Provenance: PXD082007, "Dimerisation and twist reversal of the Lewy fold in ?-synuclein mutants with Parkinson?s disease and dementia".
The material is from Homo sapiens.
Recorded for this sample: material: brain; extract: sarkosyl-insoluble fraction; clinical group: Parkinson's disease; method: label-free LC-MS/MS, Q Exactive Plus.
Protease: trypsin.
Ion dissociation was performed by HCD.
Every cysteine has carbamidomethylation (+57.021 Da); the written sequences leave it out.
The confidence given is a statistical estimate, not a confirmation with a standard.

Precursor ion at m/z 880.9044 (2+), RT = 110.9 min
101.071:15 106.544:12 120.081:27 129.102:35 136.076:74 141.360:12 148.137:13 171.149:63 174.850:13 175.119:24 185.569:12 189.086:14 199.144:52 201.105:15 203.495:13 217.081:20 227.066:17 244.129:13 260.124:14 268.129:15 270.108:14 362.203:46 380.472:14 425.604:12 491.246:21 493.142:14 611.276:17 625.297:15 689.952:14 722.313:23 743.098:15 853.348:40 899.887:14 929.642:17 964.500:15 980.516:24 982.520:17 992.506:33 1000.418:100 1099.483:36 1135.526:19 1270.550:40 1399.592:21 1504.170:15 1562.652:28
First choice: VVYENGVFMCAEGTGK - 0.99
Mods: only the fixed ones | Theoretical neutral mass: 1759.7909 Da | Explained intensity: 55% | Species: Homo sapiens | Order taken from the database: N5-G6, C10-A11, G13-K16
Ion assignments:
mz,ion
120.08,imm. F
129.10,y1-H2O
136.08,imm. Y
171.15,a2
199.14,b2
362.20,b3
491.25,b4
722.31,y7
853.35,y8
1000.42,y9
1099.48,y10
1270.55,b11
1399.59,b12
1562.65,y14